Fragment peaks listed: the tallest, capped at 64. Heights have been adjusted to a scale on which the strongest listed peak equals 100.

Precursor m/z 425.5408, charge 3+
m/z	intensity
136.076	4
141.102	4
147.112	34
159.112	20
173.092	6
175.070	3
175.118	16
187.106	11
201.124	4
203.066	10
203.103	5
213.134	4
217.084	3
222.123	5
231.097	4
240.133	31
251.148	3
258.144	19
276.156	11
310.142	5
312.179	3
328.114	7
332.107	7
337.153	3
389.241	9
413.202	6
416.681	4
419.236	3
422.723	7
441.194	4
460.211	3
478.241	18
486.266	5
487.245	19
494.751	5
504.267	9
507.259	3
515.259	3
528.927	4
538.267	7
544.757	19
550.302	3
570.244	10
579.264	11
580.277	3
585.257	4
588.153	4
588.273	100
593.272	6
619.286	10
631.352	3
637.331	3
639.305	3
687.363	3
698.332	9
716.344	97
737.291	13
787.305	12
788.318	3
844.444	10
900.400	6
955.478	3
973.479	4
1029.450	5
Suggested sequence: VSDEKPDDIEK
Probability: 99%
Competing matches: -
Modifications: none
Elemental formula: C53H87N13O23
Monoisotopic mass: 1273.6038 Da
Explained intensity: 67%
Backbone bonds with an ion: 10 of 10
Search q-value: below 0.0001
Residues whose order the peaks leave open: none
Labelled peaks:
136.076	4	none
141.102	4	none
147.112	34	y1
159.112	20	a2
173.092	6	none
175.070	3	int. SD-28
175.118	16	none
187.106	11	b2
201.124	4	none
203.066	10	int. SD
203.103	5	none
213.134	4	none
217.084	3	none
222.123	5	none
231.097	4	none
240.133	31	none
251.148	3	none
258.144	19	y2-18
276.156	11	y2
310.142	5	none
312.179	3	none
328.114	7	int. PDD
332.107	7	int. SDE
337.153	3	none
389.241	9	y3
413.202	6	none
416.681	4	none
419.236	3	none
422.723	7	y7^2
441.194	4	int. PDDI
460.211	3	none
478.241	18	y8-18^2
486.266	5	none
487.245	19	y8^2
494.751	5	none
504.267	9	y4
507.259	3	none
515.259	3	none
528.927	4	none
538.267	7	none
544.757	19	y9^2
550.302	3	none
570.244	10	none
579.264	11	y10-18^2
580.277	3	none
585.257	4	none
588.153	4	none
588.273	100	y10^2
593.272	6	none
619.286	10	y5
631.352	3	none
637.331	3	none
639.305	3	b6-17
687.363	3	none
698.332	9	y6-18
716.344	97	y6
737.291	13	none
787.305	12	none
788.318	3	none
844.444	10	y7
900.400	6	none
955.478	3	y8-18
973.479	4	y8
1029.450	5	none

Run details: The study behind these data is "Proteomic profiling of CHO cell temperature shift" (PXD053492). The sample was obtained from Cricetulus griseus. Experimental condition: strain: CHO-K1 (monoclonal antibody producing); material: cells; medium: SFM-II; treatment: 37 °C (no shift). The peptides result from digestion with trypsin. Instrument = Orbitrap Eclipse; fragmentation = HCD.